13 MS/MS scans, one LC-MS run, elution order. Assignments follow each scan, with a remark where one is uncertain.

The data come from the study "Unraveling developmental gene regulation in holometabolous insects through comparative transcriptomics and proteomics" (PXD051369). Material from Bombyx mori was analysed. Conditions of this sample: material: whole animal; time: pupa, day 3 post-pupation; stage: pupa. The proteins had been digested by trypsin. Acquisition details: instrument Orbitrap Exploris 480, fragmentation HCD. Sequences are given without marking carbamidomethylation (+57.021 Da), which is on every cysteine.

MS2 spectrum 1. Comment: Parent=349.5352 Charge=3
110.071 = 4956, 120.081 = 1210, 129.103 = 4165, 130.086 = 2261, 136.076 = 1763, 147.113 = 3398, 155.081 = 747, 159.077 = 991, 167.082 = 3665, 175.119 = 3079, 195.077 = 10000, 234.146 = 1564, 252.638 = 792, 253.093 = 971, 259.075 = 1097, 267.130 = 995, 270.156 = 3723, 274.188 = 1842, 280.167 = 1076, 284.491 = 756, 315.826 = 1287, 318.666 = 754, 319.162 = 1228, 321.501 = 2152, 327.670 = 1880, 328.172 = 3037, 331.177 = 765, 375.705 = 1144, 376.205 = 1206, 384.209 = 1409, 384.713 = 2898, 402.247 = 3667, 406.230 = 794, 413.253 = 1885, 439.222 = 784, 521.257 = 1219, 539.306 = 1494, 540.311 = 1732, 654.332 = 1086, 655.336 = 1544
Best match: KGQVLDTASK - very likely
Peak annotations:
110.071 = 4956 (unknown), 120.081 = 1210 (unknown), 129.103 = 4165 (y1-H2O), 130.086 = 2261 (y1-NH3), 136.076 = 1763 (unknown), 147.113 = 3398 (y1), 155.081 = 747 (unknown), 159.077 = 991 (unknown), 167.082 = 3665 (unknown), 175.119 = 3079 (unknown), 195.077 = 10000 (unknown), 234.146 = 1564 (y2), 252.638 = 792 (unknown), 253.093 = 971 (unknown), 259.075 = 1097 (unknown), 267.130 = 995 (unknown), 270.156 = 3723 (unknown), 274.188 = 1842 (unknown), 280.167 = 1076 (unknown), 284.491 = 756 (unknown), 315.826 = 1287 (unknown), 318.666 = 754 (unknown), 319.162 = 1228 (unknown), 321.501 = 2152 (unknown), 327.670 = 1880 (unknown), 328.172 = 3037 (unknown), 331.177 = 765 (unknown), 375.705 = 1144 (unknown), 376.205 = 1206 (unknown), 384.209 = 1409 (unknown), 384.713 = 2898 (unknown), 402.247 = 3667 (unknown), 406.230 = 794 (y4), 413.253 = 1885 (b4), 439.222 = 784 (unknown), 521.257 = 1219 (y5), 539.306 = 1494 (unknown), 540.311 = 1732 (unknown), 654.332 = 1086 (unknown), 655.336 = 1544 (unknown)

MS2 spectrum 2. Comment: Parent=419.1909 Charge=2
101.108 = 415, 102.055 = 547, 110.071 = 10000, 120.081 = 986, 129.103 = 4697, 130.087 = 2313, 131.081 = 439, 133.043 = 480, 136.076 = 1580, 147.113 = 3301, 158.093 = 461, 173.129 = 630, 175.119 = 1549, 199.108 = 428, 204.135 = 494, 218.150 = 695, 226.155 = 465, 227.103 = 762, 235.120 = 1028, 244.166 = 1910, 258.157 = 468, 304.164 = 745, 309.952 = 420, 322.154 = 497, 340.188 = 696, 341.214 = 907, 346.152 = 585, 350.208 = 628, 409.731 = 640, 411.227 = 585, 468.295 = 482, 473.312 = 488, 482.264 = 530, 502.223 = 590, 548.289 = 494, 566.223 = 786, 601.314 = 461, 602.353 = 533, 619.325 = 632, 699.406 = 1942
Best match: ASIEDM(+15.99)R - very likely
Peak annotations:
101.108 = 415 (unknown), 102.055 = 547 (imm(E)), 110.071 = 10000 (unknown), 120.081 = 986 (unknown), 129.103 = 4697 (unknown), 130.087 = 2313 (unknown), 131.081 = 439 (a2), 133.043 = 480 (unknown), 136.076 = 1580 (unknown), 147.113 = 3301 (unknown), 158.093 = 461 (y1-NH3), 173.129 = 630 (unknown), 175.119 = 1549 (y1), 199.108 = 428 (unknown), 204.135 = 494 (unknown), 218.150 = 695 (unknown), 226.155 = 465 (unknown), 227.103 = 762 (unknown), 235.120 = 1028 (unknown), 244.166 = 1910 (a3), 258.157 = 468 (y2-CH4SO), 304.164 = 745 (unknown), 309.952 = 420 (unknown), 322.154 = 497 (y2), 340.188 = 696 (unknown), 341.214 = 907 (unknown), 346.152 = 585 (unknown), 350.208 = 628 (unknown), 409.731 = 640 (unknown), 411.227 = 585 (unknown), 468.295 = 482 (unknown), 473.312 = 488 (unknown), 482.264 = 530 (unknown), 502.223 = 590 (y4-CH4SO), 548.289 = 494 (unknown), 566.223 = 786 (y4), 601.314 = 461 (unknown), 602.353 = 533 (unknown), 619.325 = 632 (unknown), 699.406 = 1942 (unknown)

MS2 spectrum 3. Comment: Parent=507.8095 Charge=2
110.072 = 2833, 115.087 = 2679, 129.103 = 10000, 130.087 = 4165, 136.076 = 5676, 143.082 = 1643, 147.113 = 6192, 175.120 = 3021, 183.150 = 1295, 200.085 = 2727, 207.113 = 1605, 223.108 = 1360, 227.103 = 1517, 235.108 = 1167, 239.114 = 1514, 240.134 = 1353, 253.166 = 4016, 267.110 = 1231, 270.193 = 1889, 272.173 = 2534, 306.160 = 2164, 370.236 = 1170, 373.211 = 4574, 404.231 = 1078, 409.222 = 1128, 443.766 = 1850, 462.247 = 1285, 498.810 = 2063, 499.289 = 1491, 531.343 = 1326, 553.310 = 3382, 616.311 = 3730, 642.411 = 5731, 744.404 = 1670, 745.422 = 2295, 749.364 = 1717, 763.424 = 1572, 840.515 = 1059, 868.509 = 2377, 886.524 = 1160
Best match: LRPFKPEK - very likely
Peak annotations:
110.072 = 2833 (unknown), 115.087 = 2679 (unknown), 129.103 = 10000 (y1-H2O), 130.087 = 4165 (y1-NH3), 136.076 = 5676 (unknown), 143.082 = 1643 (unknown), 147.113 = 6192 (y1), 175.120 = 3021 (unknown), 183.150 = 1295 (unknown), 200.085 = 2727 (unknown), 207.113 = 1605 (unknown), 223.108 = 1360 (unknown), 227.103 = 1517 (unknown), 235.108 = 1167 (unknown), 239.114 = 1514 (unknown), 240.134 = 1353 (unknown), 253.166 = 4016 (b2-NH3), 267.110 = 1231 (unknown), 270.193 = 1889 (b2), 272.173 = 2534 (unknown), 306.160 = 2164 (unknown), 370.236 = 1170 (b6^2), 373.211 = 4574 (y3), 404.231 = 1078 (unknown), 409.222 = 1128 (unknown), 443.766 = 1850 (unknown), 462.247 = 1285 (unknown), 498.810 = 2063 (prec-H2O^2), 499.289 = 1491 (unknown), 531.343 = 1326 (unknown), 553.310 = 3382 (unknown), 616.311 = 3730 (unknown), 642.411 = 5731 (b5), 744.404 = 1670 (unknown), 745.422 = 2295 (y6), 749.364 = 1717 (unknown), 763.424 = 1572 (unknown), 840.515 = 1059 (a7), 868.509 = 2377 (b7), 886.524 = 1160 (unknown)

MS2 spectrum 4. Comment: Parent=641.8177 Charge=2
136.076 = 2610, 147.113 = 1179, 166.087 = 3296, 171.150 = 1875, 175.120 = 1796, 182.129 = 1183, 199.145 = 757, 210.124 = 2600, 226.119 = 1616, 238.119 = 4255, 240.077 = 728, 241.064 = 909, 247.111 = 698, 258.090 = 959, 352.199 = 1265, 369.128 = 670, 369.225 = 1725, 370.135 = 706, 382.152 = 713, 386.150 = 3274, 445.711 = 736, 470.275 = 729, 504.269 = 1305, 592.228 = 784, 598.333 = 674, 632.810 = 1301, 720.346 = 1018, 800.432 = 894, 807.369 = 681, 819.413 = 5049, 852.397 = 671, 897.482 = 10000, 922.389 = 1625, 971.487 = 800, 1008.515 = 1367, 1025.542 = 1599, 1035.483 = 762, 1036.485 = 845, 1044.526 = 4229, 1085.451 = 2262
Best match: CPQPTTQTPPR - near certain
Peak annotations:
136.076 = 2610 (unknown), 147.113 = 1179 (unknown), 166.087 = 3296 (unknown), 171.150 = 1875 (unknown), 175.120 = 1796 (y1), 182.129 = 1183 (unknown), 199.145 = 757 (unknown), 210.124 = 2600 (unknown), 226.119 = 1616 (internal-PQ), 238.119 = 4255 (unknown), 240.077 = 728 (unknown), 241.064 = 909 (unknown), 247.111 = 698 (unknown), 258.090 = 959 (b2), 352.199 = 1265 (y3-NH3), 369.128 = 670 (b3-NH3), 369.225 = 1725 (y3), 370.135 = 706 (unknown), 382.152 = 713 (unknown), 386.150 = 3274 (b3), 445.711 = 736 (unknown), 470.275 = 729 (y4), 504.269 = 1305 (y9-H2O^2), 592.228 = 784 (unknown), 598.333 = 674 (y5), 632.810 = 1301 (prec-H2O^2), 720.346 = 1018 (unknown), 800.432 = 894 (y7), 807.369 = 681 (unknown), 819.413 = 5049 (unknown), 852.397 = 671 (unknown), 897.482 = 10000 (y8), 922.389 = 1625 (unknown), 971.487 = 800 (unknown), 1008.515 = 1367 (y9-NH3), 1025.542 = 1599 (y9), 1035.483 = 762 (unknown), 1036.485 = 845 (unknown), 1044.526 = 4229 (unknown), 1085.451 = 2262 (unknown)

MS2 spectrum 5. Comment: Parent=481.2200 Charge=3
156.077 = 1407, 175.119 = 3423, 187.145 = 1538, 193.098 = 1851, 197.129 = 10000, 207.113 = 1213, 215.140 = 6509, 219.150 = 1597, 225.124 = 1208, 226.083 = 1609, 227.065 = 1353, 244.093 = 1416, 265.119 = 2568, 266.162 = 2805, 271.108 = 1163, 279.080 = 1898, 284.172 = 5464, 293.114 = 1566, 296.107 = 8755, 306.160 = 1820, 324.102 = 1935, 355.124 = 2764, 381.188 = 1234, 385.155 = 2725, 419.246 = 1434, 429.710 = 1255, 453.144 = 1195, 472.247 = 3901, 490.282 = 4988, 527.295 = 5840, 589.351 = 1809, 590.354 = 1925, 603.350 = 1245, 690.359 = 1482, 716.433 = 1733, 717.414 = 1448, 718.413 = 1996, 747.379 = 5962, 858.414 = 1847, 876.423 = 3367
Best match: EICYEGYGSVHK - very likely
Peak annotations:
156.077 = 1407 (unknown), 175.119 = 3423 (unknown), 187.145 = 1538 (unknown), 193.098 = 1851 (unknown), 197.129 = 10000 (unknown), 207.113 = 1213 (unknown), 215.140 = 6509 (a2), 219.150 = 1597 (unknown), 225.124 = 1208 (b2-H2O), 226.083 = 1609 (unknown), 227.065 = 1353 (unknown), 244.093 = 1416 (unknown), 265.119 = 2568 (unknown), 266.162 = 2805 (y2-H2O), 271.108 = 1163 (unknown), 279.080 = 1898 (unknown), 284.172 = 5464 (y2), 293.114 = 1566 (unknown), 296.107 = 8755 (unknown), 306.160 = 1820 (unknown), 324.102 = 1935 (unknown), 355.124 = 2764 (unknown), 381.188 = 1234 (internal-GSVH), 385.155 = 2725 (b3-H2O), 419.246 = 1434 (unknown), 429.710 = 1255 (y8-H2O^2), 453.144 = 1195 (internal-CYE), 472.247 = 3901 (unknown), 490.282 = 4988 (unknown), 527.295 = 5840 (y5), 589.351 = 1809 (unknown), 590.354 = 1925 (unknown), 603.350 = 1245 (unknown), 690.359 = 1482 (y6), 716.433 = 1733 (unknown), 717.414 = 1448 (unknown), 718.413 = 1996 (unknown), 747.379 = 5962 (y7), 858.414 = 1847 (y8-H2O), 876.423 = 3367 (y8)
Likely co-fragmented peptide: QDQVAIMR, 2+, precursor 480.75. Ions: 175.119 = y1 | 244.093 = b2 | 306.160 = y2 | 419.246 = y3 | 490.282 = y4 | 589.351 = y5 | 717.414 = y6

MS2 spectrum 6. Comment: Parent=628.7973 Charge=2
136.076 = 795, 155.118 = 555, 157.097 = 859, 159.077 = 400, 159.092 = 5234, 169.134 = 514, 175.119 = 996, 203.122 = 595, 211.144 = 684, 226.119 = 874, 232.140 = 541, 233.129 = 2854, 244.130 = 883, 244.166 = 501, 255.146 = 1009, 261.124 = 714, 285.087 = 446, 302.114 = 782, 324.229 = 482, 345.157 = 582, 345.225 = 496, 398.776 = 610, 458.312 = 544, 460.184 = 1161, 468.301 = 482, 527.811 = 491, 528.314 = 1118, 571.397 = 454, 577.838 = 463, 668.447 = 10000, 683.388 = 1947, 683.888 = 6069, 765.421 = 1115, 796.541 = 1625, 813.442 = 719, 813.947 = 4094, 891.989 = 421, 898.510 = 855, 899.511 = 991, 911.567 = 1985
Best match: VMCGFLSSMPK - toss-up
Peak annotations:
136.076 = 795 (unknown), 155.118 = 555 (unknown), 157.097 = 859 (unknown), 159.077 = 400 (unknown), 159.092 = 5234 (unknown), 169.134 = 514 (unknown), 175.119 = 996 (unknown), 203.122 = 595 (a2), 211.144 = 684 (unknown), 226.119 = 874 (unknown), 232.140 = 541 (unknown), 233.129 = 2854 (unknown), 244.130 = 883 (unknown), 244.166 = 501 (y2), 255.146 = 1009 (unknown), 261.124 = 714 (unknown), 285.087 = 446 (unknown), 302.114 = 782 (unknown), 324.229 = 482 (unknown), 345.157 = 582 (unknown), 345.225 = 496 (unknown), 398.776 = 610 (unknown), 458.312 = 544 (unknown), 460.184 = 1161 (unknown), 468.301 = 482 (unknown), 527.811 = 491 (unknown), 528.314 = 1118 (unknown), 571.397 = 454 (unknown), 577.838 = 463 (unknown), 668.447 = 10000 (unknown), 683.388 = 1947 (unknown), 683.888 = 6069 (unknown), 765.421 = 1115 (unknown), 796.541 = 1625 (unknown), 813.442 = 719 (unknown), 813.947 = 4094 (unknown), 891.989 = 421 (unknown), 898.510 = 855 (unknown), 899.511 = 991 (unknown), 911.567 = 1985 (unknown)

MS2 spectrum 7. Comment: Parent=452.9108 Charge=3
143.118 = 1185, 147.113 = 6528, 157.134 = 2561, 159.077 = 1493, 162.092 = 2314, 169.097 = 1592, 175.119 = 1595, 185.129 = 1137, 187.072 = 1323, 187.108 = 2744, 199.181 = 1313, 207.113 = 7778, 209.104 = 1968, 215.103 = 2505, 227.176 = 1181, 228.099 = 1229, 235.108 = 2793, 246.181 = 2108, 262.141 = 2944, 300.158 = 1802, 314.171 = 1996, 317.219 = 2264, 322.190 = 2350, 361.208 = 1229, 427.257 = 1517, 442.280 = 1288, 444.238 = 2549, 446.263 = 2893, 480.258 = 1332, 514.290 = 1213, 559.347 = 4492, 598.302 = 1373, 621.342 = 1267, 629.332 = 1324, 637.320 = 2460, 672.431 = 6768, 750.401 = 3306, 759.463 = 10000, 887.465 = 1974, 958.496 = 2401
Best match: VDAIAHLFEVDK - near certain
Peak annotations:
143.118 = 1185 (unknown), 147.113 = 6528 (y1), 157.134 = 2561 (unknown), 159.077 = 1493 (unknown), 162.092 = 2314 (unknown), 169.097 = 1592 (unknown), 175.119 = 1595 (unknown), 185.129 = 1137 (unknown), 187.072 = 1323 (unknown), 187.108 = 2744 (a2), 199.181 = 1313 (unknown), 207.113 = 7778 (unknown), 209.104 = 1968 (unknown), 215.103 = 2505 (b2), 227.176 = 1181 (unknown), 228.099 = 1229 (unknown), 235.108 = 2793 (unknown), 246.181 = 2108 (unknown), 262.141 = 2944 (y2), 300.158 = 1802 (internal-DAI), 314.171 = 1996 (unknown), 317.219 = 2264 (unknown), 322.190 = 2350 (internal-IAH), 361.208 = 1229 (y3), 427.257 = 1517 (unknown), 442.280 = 1288 (unknown), 444.238 = 2549 (y7^2), 446.263 = 2893 (unknown), 480.258 = 1332 (unknown), 514.290 = 1213 (unknown), 559.347 = 4492 (unknown), 598.302 = 1373 (unknown), 621.342 = 1267 (unknown), 629.332 = 1324 (y11^2), 637.320 = 2460 (y5), 672.431 = 6768 (unknown), 750.401 = 3306 (y6), 759.463 = 10000 (unknown), 887.465 = 1974 (y7), 958.496 = 2401 (y8)

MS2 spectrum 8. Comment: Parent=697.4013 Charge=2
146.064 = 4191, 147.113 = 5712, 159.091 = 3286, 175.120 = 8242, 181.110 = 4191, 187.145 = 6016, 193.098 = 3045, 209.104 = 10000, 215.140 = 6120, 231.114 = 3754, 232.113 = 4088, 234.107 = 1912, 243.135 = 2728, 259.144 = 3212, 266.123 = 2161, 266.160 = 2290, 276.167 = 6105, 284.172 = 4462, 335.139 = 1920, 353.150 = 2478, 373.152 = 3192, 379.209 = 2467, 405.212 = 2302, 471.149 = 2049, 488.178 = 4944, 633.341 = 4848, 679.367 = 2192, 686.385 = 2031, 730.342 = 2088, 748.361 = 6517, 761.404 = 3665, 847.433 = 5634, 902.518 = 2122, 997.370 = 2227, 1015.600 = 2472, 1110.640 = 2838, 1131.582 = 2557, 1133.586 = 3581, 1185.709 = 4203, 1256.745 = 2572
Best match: HAGILSFASLLHK - near certain
Peak annotations:
146.064 = 4191 (unknown), 147.113 = 5712 (y1), 159.091 = 3286 (unknown), 175.120 = 8242 (unknown), 181.110 = 4191 (a2), 187.145 = 6016 (unknown), 193.098 = 3045 (unknown), 209.104 = 10000 (b2), 215.140 = 6120 (unknown), 231.114 = 3754 (unknown), 232.113 = 4088 (unknown), 234.107 = 1912 (unknown), 243.135 = 2728 (unknown), 259.144 = 3212 (unknown), 266.123 = 2161 (b3), 266.160 = 2290 (unknown), 276.167 = 6105 (unknown), 284.172 = 4462 (y2), 335.139 = 1920 (unknown), 353.150 = 2478 (unknown), 373.152 = 3192 (unknown), 379.209 = 2467 (b4), 405.212 = 2302 (unknown), 471.149 = 2049 (unknown), 488.178 = 4944 (unknown), 633.341 = 4848 (unknown), 679.367 = 2192 (unknown), 686.385 = 2031 (unknown), 730.342 = 2088 (unknown), 748.361 = 6517 (unknown), 761.404 = 3665 (unknown), 847.433 = 5634 (unknown), 902.518 = 2122 (y8), 997.370 = 2227 (unknown), 1015.600 = 2472 (y9), 1110.640 = 2838 (b11), 1131.582 = 2557 (unknown), 1133.586 = 3581 (unknown), 1185.709 = 4203 (y11), 1256.745 = 2572 (y12)

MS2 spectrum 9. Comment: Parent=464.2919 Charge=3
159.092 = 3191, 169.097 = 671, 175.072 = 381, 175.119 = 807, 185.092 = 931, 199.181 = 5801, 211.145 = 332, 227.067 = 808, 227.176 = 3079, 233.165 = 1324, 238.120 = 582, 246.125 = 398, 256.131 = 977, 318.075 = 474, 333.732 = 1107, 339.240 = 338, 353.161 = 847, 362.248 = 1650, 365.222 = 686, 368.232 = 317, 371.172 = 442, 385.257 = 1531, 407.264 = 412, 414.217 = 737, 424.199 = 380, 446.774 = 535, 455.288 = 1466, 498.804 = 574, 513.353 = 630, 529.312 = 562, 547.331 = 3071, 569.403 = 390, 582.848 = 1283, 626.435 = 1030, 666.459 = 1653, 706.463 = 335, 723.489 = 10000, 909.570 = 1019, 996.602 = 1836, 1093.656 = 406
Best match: LLAPSWPLKPLR - near certain
Peak annotations:
159.092 = 3191 (imm(W)), 169.097 = 671 (internal-AP), 175.072 = 381 (unknown), 175.119 = 807 (y1), 185.092 = 931 (internal-PS), 199.181 = 5801 (a2), 211.145 = 332 (internal-PL), 227.067 = 808 (unknown), 227.176 = 3079 (b2), 233.165 = 1324 (unknown), 238.120 = 582 (internal-APS-H2O), 246.125 = 398 (unknown), 256.131 = 977 (internal-APS), 318.075 = 474 (unknown), 333.732 = 1107 (unknown), 339.240 = 338 (internal-PLK), 353.161 = 847 (internal-PSW-H2O), 362.248 = 1650 (y6^2), 365.222 = 686 (y9^3), 368.232 = 317 (y3-NH3), 371.172 = 442 (internal-PSW), 385.257 = 1531 (y3), 407.264 = 412 (unknown), 414.217 = 737 (unknown), 424.199 = 380 (unknown), 446.774 = 535 (y7-NH3^2), 455.288 = 1466 (y7^2), 498.804 = 574 (y8^2), 513.353 = 630 (y4), 529.312 = 562 (unknown), 547.331 = 3071 (y9^2), 569.403 = 390 (unknown), 582.848 = 1283 (y10^2), 626.435 = 1030 (y5), 666.459 = 1653 (unknown), 706.463 = 335 (y6-NH3), 723.489 = 10000 (y6), 909.570 = 1019 (y7), 996.602 = 1836 (y8), 1093.656 = 406 (y9)

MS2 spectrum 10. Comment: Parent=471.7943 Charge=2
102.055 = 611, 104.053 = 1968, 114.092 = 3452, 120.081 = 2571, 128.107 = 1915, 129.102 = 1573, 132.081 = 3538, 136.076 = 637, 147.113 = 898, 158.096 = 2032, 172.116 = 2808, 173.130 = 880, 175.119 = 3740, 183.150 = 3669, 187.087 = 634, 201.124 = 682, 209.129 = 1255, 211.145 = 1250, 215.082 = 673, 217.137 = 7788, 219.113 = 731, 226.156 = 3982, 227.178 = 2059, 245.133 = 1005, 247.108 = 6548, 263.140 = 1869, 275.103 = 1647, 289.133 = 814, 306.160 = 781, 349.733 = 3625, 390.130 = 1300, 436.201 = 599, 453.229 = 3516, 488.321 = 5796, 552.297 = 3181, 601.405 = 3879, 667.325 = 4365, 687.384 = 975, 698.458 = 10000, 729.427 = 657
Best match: MLPLSLLR - near certain
Peak annotations:
102.055 = 611 (unknown), 104.053 = 1968 (imm(M)), 114.092 = 3452 (unknown), 120.081 = 2571 (unknown), 128.107 = 1915 (unknown), 129.102 = 1573 (unknown), 132.081 = 3538 (unknown), 136.076 = 637 (unknown), 147.113 = 898 (unknown), 158.096 = 2032 (unknown), 172.116 = 2808 (unknown), 173.130 = 880 (unknown), 175.119 = 3740 (y1), 183.150 = 3669 (unknown), 187.087 = 634 (unknown), 201.124 = 682 (unknown), 209.129 = 1255 (unknown), 211.145 = 1250 (unknown), 215.082 = 673 (unknown), 217.137 = 7788 (a2), 219.113 = 731 (unknown), 226.156 = 3982 (unknown), 227.178 = 2059 (unknown), 245.133 = 1005 (b2), 247.108 = 6548 (unknown), 263.140 = 1869 (unknown), 275.103 = 1647 (unknown), 289.133 = 814 (unknown), 306.160 = 781 (unknown), 349.733 = 3625 (y6^2), 390.130 = 1300 (unknown), 436.201 = 599 (unknown), 453.229 = 3516 (unknown), 488.321 = 5796 (y4), 552.297 = 3181 (unknown), 601.405 = 3879 (y5), 667.325 = 4365 (unknown), 687.384 = 975 (unknown), 698.458 = 10000 (y6), 729.427 = 657 (unknown)

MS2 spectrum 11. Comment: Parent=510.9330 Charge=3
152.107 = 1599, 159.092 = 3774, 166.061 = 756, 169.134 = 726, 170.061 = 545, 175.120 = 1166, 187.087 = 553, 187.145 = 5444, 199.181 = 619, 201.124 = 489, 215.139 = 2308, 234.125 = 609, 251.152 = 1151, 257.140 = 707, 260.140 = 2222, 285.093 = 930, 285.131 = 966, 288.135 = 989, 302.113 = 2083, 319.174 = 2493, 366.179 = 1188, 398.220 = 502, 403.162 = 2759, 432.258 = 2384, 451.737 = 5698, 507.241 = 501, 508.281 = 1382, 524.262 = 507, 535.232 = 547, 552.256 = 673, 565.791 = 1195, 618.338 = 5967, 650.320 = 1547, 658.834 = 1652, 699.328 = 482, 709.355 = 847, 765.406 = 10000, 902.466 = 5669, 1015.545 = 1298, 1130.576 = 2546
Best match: LTWDIHFWLGSR - near certain
Peak annotations:
152.107 = 1599 (unknown), 159.092 = 3774 (imm(W)), 166.061 = 756 (unknown), 169.134 = 726 (unknown), 170.061 = 545 (unknown), 175.120 = 1166 (y1), 187.087 = 553 (unknown), 187.145 = 5444 (a2), 199.181 = 619 (unknown), 201.124 = 489 (unknown), 215.139 = 2308 (b2), 234.125 = 609 (unknown), 251.152 = 1151 (internal-IH), 257.140 = 707 (unknown), 260.140 = 2222 (internal-TW-CO), 285.093 = 930 (unknown), 285.131 = 966 (unknown), 288.135 = 989 (internal-TW), 302.113 = 2083 (internal-WD), 319.174 = 2493 (y3), 366.179 = 1188 (internal-DIH), 398.220 = 502 (internal-IHF), 403.162 = 2759 (internal-TWD), 432.258 = 2384 (y4), 451.737 = 5698 (y7^2), 507.241 = 501 (unknown), 508.281 = 1382 (y8^2), 524.262 = 507 (unknown), 535.232 = 547 (unknown), 552.256 = 673 (internal-WDIH), 565.791 = 1195 (y9^2), 618.338 = 5967 (y5), 650.320 = 1547 (y10-NH3^2), 658.834 = 1652 (y10^2), 699.328 = 482 (unknown), 709.355 = 847 (y11^2), 765.406 = 10000 (y6), 902.466 = 5669 (y7), 1015.545 = 1298 (y8), 1130.576 = 2546 (y9)

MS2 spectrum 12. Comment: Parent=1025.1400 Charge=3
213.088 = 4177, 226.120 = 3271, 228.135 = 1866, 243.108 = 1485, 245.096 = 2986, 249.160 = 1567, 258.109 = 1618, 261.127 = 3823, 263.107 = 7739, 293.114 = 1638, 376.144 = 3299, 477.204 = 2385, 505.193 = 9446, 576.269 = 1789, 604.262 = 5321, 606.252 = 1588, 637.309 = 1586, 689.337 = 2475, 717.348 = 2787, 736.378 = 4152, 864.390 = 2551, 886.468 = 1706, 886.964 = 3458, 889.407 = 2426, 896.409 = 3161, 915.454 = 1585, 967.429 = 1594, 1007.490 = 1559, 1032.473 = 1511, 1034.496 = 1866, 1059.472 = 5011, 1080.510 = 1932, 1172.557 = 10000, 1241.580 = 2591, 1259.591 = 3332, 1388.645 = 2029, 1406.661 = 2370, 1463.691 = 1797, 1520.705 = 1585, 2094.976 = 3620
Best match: VQQSHGVCYISFGGQELGFPDYEVLM(+15.99)P - near certain
Peak annotations:
213.088 = 4177 (internal-PD), 226.120 = 3271 (unknown), 228.135 = 1866 (b2), 243.108 = 1485 (internal-GGQ), 245.096 = 2986 (y2-H2O), 249.160 = 1567 (unknown), 258.109 = 1618 (internal-QE), 261.127 = 3823 (internal-LM(+15.99)), 263.107 = 7739 (y2), 293.114 = 1638 (internal-YE), 376.144 = 3299 (unknown), 477.204 = 2385 (unknown), 505.193 = 9446 (internal-PDYE), 576.269 = 1789 (unknown), 604.262 = 5321 (internal-PDYEV), 606.252 = 1588 (unknown), 637.309 = 1586 (b6), 689.337 = 2475 (unknown), 717.348 = 2787 (internal-PDYEVL), 736.378 = 4152 (b7), 864.390 = 2551 (y7-H2O), 886.468 = 1706 (unknown), 886.964 = 3458 (unknown), 889.407 = 2426 (b16^2), 896.409 = 3161 (b8), 915.454 = 1585 (y8-CH4SO), 967.429 = 1594 (unknown), 1007.490 = 1559 (unknown), 1032.473 = 1511 (unknown), 1034.496 = 1866 (unknown), 1059.472 = 5011 (b9), 1080.510 = 1932 (unknown), 1172.557 = 10000 (b10), 1241.580 = 2591 (b11-H2O), 1259.591 = 3332 (b11), 1388.645 = 2029 (b12-H2O), 1406.661 = 2370 (b12), 1463.691 = 1797 (b13), 1520.705 = 1585 (b14), 2094.976 = 3620 (b19)

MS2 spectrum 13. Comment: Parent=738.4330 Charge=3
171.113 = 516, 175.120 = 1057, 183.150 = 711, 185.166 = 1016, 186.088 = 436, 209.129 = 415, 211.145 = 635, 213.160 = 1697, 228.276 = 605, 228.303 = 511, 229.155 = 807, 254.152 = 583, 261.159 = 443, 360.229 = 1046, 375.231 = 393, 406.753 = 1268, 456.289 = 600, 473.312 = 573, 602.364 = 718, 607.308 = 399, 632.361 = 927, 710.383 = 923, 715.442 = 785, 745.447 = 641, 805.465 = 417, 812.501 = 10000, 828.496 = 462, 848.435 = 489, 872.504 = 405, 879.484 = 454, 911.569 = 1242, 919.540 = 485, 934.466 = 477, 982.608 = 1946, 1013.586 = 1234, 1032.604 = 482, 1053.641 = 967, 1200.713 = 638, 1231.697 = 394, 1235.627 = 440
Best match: VLFLAGGGLGQFAAVPLNLISR - near certain
Peak annotations:
171.113 = 516 (internal-GL), 175.120 = 1057 (y1), 183.150 = 711 (internal-PL-CO), 185.166 = 1016 (a2), 186.088 = 436 (internal-GQ), 209.129 = 415 (unknown), 211.145 = 635 (internal-PL), 213.160 = 1697 (b2), 228.276 = 605 (unknown), 228.303 = 511 (unknown), 229.155 = 807 (unknown), 254.152 = 583 (unknown), 261.159 = 443 (internal-LF), 360.229 = 1046 (b3), 375.231 = 393 (y3), 406.753 = 1268 (y7^2), 456.289 = 600 (y8^2), 473.312 = 573 (b4), 602.364 = 718 (y5), 607.308 = 399 (unknown), 632.361 = 927 (unknown), 710.383 = 923 (unknown), 715.442 = 785 (y6), 745.447 = 641 (unknown), 805.465 = 417 (unknown), 812.501 = 10000 (y7), 828.496 = 462 (b9), 848.435 = 489 (unknown), 872.504 = 405 (unknown), 879.484 = 454 (unknown), 911.569 = 1242 (y8), 919.540 = 485 (unknown), 934.466 = 477 (unknown), 982.608 = 1946 (y9), 1013.586 = 1234 (b11), 1032.604 = 482 (unknown), 1053.641 = 967 (y10), 1200.713 = 638 (y11), 1231.697 = 394 (b13), 1235.627 = 440 (unknown)